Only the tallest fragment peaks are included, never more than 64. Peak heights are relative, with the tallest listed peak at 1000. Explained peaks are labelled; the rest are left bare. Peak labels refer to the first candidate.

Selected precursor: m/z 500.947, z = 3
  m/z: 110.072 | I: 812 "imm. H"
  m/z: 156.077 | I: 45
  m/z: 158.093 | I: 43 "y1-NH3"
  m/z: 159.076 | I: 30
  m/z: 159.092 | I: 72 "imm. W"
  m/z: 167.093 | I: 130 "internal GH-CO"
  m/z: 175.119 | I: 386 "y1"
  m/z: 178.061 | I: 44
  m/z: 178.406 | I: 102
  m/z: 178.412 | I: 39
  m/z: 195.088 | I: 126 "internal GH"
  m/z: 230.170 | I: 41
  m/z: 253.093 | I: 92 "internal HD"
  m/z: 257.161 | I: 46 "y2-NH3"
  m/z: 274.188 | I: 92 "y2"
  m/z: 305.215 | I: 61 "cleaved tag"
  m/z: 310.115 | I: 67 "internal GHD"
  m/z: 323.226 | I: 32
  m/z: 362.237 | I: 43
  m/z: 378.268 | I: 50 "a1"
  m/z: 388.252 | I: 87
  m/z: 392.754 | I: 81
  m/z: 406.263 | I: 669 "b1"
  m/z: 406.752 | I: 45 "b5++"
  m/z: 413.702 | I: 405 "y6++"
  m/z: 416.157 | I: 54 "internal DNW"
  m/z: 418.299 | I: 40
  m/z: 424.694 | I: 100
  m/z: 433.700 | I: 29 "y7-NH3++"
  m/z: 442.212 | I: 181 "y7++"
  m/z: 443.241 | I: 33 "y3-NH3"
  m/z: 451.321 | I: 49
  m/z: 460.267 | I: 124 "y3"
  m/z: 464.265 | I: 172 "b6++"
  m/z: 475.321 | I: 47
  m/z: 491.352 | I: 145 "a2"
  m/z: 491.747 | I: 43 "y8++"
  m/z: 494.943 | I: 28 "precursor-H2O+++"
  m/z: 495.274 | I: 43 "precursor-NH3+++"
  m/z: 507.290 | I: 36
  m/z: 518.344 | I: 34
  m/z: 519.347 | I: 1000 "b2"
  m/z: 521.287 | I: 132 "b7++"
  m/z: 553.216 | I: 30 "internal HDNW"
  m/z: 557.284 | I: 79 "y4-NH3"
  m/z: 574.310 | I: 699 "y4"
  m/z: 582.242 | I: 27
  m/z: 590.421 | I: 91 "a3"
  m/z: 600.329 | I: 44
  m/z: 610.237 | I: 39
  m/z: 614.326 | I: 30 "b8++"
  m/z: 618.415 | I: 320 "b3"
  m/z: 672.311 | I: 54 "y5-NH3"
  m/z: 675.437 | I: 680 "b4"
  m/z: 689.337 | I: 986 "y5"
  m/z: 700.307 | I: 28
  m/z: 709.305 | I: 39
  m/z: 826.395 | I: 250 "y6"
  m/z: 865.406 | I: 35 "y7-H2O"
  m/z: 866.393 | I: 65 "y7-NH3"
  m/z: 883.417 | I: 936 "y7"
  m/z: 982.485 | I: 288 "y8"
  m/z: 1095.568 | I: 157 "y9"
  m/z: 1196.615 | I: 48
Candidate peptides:
1. [TMTpro]-TLVGHDNWVR (secure, 99%)
Calculated monoisotopic mass: 1499.8170 Da; Intensity explained: 90%; Bond coverage: 9 of 9; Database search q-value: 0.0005; Termini: one end was not made by the enzyme; Residues whose order the peaks leave open: none

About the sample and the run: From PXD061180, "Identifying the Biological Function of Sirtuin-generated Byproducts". Species: Homo sapiens. The sample: strain: HCT116; material: cell lysate; extract: soluble fraction after 48-58 °C heat gradient; multiplexed treatments: water control, O-acetyl-ADP-ribose, ADP-ribose, nicotinamide, NAD, AMP (1 mM each). The protease used was trypsin. Measured on Orbitrap Fusion Lumos (HCD).